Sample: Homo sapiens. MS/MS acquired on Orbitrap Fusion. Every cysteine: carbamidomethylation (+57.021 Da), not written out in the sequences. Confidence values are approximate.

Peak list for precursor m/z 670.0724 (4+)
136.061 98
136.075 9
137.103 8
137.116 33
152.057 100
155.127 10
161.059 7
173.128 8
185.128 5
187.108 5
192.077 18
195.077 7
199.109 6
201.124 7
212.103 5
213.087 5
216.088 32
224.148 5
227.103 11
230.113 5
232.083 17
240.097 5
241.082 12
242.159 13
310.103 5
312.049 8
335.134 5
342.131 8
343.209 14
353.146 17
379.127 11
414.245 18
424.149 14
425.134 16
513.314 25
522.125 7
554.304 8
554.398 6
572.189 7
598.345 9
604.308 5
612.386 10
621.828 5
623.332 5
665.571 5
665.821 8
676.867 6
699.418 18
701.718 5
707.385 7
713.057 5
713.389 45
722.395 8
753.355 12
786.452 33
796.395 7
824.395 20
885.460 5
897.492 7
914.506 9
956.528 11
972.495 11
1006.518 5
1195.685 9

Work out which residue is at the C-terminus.
K (lysine).

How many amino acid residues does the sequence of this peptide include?
It contains 24 residues.

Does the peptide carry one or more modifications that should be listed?
Yes. Present: phosphorylation on S3, a heavy SILAC label on K11, a heavy SILAC label on K12 and a heavy SILAC label on K24.

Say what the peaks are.
137.12 y1-H2O
155.13 y1
224.15 y2-H2O
230.11 a2
240.10 b2-H2O
241.08 b2-NH3
242.16 y2
342.13 int(DPE)
343.21 y3
414.25 y4
513.31 y5
522.13 b4-H2O
572.19 int(PEDDD)
598.35 y12++
612.39 y6
665.57 precursor-H2O++++
665.82 precursor-NH3++++
699.42 y7
713.39 y20+++
786.45 y8
914.51 y9
956.53 y18++
1195.69 y12

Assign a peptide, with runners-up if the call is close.
QES(ph)DPEDDDVK(+8)K(+8)PALQSSVVATSK(+8)
Reliability: firm

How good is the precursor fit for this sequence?
The m/z should be 670.0721 in theory, so the error is +0.4 ppm.